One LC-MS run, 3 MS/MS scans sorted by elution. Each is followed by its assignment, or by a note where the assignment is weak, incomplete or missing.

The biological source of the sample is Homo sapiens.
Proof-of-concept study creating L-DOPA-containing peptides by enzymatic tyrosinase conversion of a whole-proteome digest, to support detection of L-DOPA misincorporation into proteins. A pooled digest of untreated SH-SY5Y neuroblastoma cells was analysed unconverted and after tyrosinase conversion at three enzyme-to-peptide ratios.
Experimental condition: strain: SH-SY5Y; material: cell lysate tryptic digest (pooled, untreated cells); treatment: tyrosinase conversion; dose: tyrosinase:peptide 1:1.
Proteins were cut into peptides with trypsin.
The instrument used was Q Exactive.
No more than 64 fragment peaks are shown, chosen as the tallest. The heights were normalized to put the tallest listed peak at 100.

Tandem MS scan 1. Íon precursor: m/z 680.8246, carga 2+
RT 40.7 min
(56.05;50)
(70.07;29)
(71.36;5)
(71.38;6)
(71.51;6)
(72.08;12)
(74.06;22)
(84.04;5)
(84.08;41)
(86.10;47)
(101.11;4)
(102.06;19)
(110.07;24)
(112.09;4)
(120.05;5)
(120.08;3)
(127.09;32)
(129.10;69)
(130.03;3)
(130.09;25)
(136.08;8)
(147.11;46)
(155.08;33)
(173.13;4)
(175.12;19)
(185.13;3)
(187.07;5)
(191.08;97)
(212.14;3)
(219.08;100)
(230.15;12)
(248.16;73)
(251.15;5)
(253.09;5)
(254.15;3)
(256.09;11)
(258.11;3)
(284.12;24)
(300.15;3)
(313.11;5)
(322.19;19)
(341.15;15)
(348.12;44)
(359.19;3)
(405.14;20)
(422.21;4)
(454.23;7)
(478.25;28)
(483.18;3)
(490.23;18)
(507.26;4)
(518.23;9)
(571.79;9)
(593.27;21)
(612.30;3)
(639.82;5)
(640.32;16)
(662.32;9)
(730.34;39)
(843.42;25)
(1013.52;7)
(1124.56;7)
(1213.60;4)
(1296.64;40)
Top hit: M[Oxidation]AEGIIHDTETK
Est. probability: 99%
Error: +0.5 ppm; Matched intensity: 75%
Fragment ions: 74.06 = imm. T, 84.04 = imm. E-H2O, 84.08 = imm. K-NH3, 86.10 = imm. L/I, 101.11 = imm. K, 102.06 = imm. E, 110.07 = imm. H, 120.05 = a1, 129.10 = y1-H2O, 130.09 = y1-NH3, 147.11 = y1, 155.08 = b2-CH4SO, 187.07 = int EG, 191.08 = a2, 219.08 = b2, 230.15 = y2-H2O, 248.16 = y2, 251.15 = int IH, 253.09 = int HD, 258.11 = int AEG, 284.12 = b3-CH4SO, 300.15 = int EGI, 341.15 = b4-CH4SO, 348.12 = b3, 359.19 = y3-H2O, 405.14 = b4, 454.23 = b5-CH4SO, 478.25 = y4, 483.18 = int HDTE, 490.23 = a5, 507.26 = y9²⁺, 518.23 = b5, 571.79 = y10²⁺, 593.27 = y5, 730.34 = y6, 843.42 = y7, 1013.52 = y9, 1124.56 = y10-H2O, 1213.60 = y11

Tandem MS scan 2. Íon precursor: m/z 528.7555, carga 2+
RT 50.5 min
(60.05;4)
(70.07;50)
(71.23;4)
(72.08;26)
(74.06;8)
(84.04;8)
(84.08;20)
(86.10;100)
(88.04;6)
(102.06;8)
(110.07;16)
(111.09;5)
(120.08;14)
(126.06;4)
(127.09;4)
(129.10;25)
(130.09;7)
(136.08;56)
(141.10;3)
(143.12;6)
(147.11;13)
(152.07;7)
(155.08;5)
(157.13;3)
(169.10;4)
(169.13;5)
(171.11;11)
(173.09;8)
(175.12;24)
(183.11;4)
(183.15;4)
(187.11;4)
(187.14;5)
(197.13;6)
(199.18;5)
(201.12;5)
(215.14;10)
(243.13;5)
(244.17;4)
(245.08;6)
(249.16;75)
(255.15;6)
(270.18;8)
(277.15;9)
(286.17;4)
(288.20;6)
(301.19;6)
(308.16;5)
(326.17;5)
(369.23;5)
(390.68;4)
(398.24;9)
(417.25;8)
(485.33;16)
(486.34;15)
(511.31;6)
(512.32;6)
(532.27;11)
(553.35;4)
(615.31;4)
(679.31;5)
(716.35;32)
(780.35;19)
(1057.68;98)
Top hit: YITM[Oxidation]DELR
Est. probability: 90%
Error: +0.7 ppm; Matched intensity: 44%
Fragment ions: 74.06 = imm. T, 84.04 = imm. E-H2O, 86.10 = imm. L/I, 88.04 = imm. D, 102.06 = imm. E, 136.08 = imm. Y, 175.12 = y1, 249.16 = a2, 277.15 = b2, 288.20 = y2, 390.68 = y6²⁺, 417.25 = y3, 532.27 = y4, 615.31 = y5-CH4SO, 679.31 = y5, 716.35 = y6-CH4SO, 780.35 = y6

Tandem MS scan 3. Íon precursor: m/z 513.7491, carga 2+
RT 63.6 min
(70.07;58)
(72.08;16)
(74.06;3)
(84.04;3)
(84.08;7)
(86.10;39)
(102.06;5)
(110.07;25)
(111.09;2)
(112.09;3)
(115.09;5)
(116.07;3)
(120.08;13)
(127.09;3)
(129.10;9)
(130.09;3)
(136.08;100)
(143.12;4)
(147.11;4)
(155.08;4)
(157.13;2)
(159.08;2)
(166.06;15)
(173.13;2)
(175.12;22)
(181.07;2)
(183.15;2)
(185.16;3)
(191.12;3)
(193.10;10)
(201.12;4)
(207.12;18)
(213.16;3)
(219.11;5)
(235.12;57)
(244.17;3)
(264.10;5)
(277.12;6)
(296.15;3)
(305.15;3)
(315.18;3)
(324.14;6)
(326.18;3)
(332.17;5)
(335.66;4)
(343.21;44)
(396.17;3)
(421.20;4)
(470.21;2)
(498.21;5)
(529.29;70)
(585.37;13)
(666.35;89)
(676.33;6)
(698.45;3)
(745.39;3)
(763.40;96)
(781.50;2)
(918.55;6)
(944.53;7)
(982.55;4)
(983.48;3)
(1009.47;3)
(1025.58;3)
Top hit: [Carbamyl]-GYPHWPAR
Est. probability: 80%
Fragment ions: 70.07 = imm. P, 110.07 = imm. H, 112.09 = imm. R-NH3, 136.08 = imm. Y, 175.12 = y1, 207.12 = int PH-CO, 235.12 = int PH, 264.10 = b2, 296.15 = int HW-CO, 324.14 = int HW, 326.18 = y3-NH3, 343.21 = y3, 421.20 = int PHW, 470.21 = a4, 498.21 = b4, 529.29 = y4, 666.35 = y5, 763.40 = y6